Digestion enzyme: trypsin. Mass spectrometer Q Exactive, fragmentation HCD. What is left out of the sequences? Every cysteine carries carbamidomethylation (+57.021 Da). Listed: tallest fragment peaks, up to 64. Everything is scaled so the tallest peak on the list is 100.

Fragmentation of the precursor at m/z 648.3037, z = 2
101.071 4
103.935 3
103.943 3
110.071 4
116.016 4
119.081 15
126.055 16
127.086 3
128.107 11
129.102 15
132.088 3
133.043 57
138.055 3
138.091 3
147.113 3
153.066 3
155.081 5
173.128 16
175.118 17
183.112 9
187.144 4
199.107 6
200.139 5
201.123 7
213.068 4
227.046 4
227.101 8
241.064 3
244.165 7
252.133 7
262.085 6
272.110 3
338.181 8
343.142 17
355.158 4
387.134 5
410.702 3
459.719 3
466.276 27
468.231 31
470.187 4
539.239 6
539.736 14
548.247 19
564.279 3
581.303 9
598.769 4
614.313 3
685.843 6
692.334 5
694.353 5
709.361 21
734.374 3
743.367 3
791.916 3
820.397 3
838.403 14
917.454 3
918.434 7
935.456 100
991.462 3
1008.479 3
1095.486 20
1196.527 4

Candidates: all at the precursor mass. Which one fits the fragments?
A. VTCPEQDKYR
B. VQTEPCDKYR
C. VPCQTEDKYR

A = VTCPEQDKYR. Matched fragment ions of the b and y series: 13 for A, 7 for B and 6 for C.

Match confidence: 99%
Marked peaks: 935.456 -> y7, 133.043 -> C(cam) immonium, 468.231 -> y7++, 466.276 -> y3, 709.361 -> y5, 1095.486 -> y8, 548.247 -> y8++, 343.142 -> b3-H2O, 175.118 -> y1, 173.128 -> a2, 838.403 -> y6, 539.736 -> y8-NH3++, 581.303 -> y4, 183.112 -> b2-H2O, 227.101 -> internal PE, 338.181 -> y2, 918.434 -> y7-NH3, 201.123 -> b2, 199.107 -> internal PE-CO, 539.239 -> y8-H2O++, 262.085 -> internal TC, 387.134 -> internal CPE, 692.334 -> y5-NH3, 470.187 -> internal PEQD, 355.158 -> internal PEQ, 598.769 -> y9++, 1196.527 -> y9, 101.071 -> Q immonium, 459.719 -> y7-NH3++, 820.397 -> y6-H2O, 564.279 -> y4-NH3, 917.454 -> y7-H2O, 410.702 -> y6-H2O++